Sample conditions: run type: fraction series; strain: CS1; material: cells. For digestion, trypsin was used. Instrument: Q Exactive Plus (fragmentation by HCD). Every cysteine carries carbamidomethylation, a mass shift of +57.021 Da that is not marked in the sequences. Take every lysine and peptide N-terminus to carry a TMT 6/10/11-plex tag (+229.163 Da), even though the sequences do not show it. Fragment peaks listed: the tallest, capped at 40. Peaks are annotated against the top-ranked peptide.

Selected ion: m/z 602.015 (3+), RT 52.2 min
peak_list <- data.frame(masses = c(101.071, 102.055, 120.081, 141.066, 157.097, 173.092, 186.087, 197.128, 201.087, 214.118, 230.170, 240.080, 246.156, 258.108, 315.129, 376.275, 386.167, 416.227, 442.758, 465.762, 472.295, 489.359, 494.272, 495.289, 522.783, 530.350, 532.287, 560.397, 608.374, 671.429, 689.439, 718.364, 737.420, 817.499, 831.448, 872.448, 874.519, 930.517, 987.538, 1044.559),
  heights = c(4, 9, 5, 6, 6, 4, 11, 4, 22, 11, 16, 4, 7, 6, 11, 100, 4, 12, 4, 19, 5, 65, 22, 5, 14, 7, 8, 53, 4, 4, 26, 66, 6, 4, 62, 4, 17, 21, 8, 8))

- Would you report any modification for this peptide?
  No modifications to list.

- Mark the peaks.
  376.275: y1+ | 489.359: y2+ | 560.397: y3+ | 689.439: y4+ | 817.499: y6+ | 874.519: y7+ | 472.295: b2+ | 718.364: b4+ | 831.448: b5+ | 930.517: b6+ | 987.538: b7+ | 1044.559: b8+ | 671.429: y4-H2O+ | 157.097: internal-VG | 173.092: internal-AE-CO | 186.087: internal-GGA | 201.087: internal-AE | 214.118: internal-VGG | 258.108: internal-GAE | 315.129: internal-GGAE | 102.055: imm. E | 230.170: whole tag

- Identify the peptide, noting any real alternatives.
  ELMDIVGGAEALK (prob. 99%)

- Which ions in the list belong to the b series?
  b2, b4, b5, b6, b7 and b8.

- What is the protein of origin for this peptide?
  ATP synthase gamma chain (atpG, A0A6P1ZK43), residues 282 to 294.